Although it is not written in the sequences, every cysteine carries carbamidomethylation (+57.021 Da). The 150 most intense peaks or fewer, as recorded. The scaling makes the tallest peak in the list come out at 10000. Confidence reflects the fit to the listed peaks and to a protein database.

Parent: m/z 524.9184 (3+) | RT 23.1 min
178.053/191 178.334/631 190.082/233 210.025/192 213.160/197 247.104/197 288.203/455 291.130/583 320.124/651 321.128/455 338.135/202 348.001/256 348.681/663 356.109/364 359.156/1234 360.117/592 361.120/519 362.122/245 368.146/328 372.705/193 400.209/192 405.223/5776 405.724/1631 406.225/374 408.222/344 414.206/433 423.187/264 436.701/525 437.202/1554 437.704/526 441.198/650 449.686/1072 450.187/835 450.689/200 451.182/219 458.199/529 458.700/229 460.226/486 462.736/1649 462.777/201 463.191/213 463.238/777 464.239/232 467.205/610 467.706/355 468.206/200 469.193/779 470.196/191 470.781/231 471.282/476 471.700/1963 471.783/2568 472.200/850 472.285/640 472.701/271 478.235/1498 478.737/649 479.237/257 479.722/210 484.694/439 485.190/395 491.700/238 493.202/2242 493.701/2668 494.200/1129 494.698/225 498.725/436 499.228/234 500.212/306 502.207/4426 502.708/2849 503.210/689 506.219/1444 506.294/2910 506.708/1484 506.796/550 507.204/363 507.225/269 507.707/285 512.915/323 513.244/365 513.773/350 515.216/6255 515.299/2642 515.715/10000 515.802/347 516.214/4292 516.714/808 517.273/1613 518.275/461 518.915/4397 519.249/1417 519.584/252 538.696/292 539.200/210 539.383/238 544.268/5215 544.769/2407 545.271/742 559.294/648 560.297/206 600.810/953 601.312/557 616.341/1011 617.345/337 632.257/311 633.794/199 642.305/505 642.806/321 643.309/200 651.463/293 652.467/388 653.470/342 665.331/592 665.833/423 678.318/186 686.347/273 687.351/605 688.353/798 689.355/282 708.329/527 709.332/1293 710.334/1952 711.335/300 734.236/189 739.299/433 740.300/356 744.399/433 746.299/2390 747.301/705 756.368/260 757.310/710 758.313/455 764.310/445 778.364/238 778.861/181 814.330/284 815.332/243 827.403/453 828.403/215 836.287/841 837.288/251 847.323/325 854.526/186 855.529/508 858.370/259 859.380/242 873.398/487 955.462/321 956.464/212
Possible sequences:
* QDEIYDIHVNNGR | 99%
Chemical formula: C66H101N21O24; Precursor error: +0.3 ppm; Backbone bonds with an ion: 8 of 12; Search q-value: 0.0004; From protein: Putative formate dehydrogenase SAV2309 (SAV2309, Q931G2); Position in protein: 815-827; Observed mass: 1571.733 Da
Marked peaks: {"348.681": "y6^2", "356.109": "b3-NH3", "405.223": "y7^2", "405.724": "y7^2 isotope", "406.225": "y7^2 2nd isotope", "460.226": "y4", "462.736": "y8^2", "463.238": "y8^2 isotope", "469.193": "b4-NH3", "470.196": "b4-NH3 isotope", "498.725": "b8-H2O^2", "499.228": "b8-H2O^2 isotope", "518.915": "p-H2O^3", "519.249": "p-H2O^3 isotope", "519.584": "p-H2O^3 2nd isotope", "544.268": "y9^2", "544.769": "y9^2 isotope", "545.271": "y9^2 2nd isotope", "559.294": "y5", "560.297": "y5 isotope", "600.810": "y10^2", "601.312": "y10^2 isotope", "632.257": "b5-NH3", "665.331": "y11^2", "665.833": "y11^2 isotope", "746.299": "b6-H2O", "747.301": "b6-H2O isotope", "764.310": "b6"}

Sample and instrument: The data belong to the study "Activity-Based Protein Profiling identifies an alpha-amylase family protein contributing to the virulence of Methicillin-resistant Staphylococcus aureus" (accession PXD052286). organism=Staphylococcus aureus. Live cells labelled with biotinylated probes (2 µM) or DMSO, lysed in RIPA, streptavidin enrichment, on-bead trypsin digestion, C18 cleanup; nanoLC C18 60 min gradient, Orbitrap Exploris 480 DDA Top20; Proteome Discoverer 2.5. Conditions of this sample: strain: USA300 JE2; material: cells; medium: tryptic soy agar with 100 mM MgCl2; time: 24 h growth; extract: streptavidin enrichment of probe-labelled proteins. Enzyme: trypsin. Fragmentation technique: CID.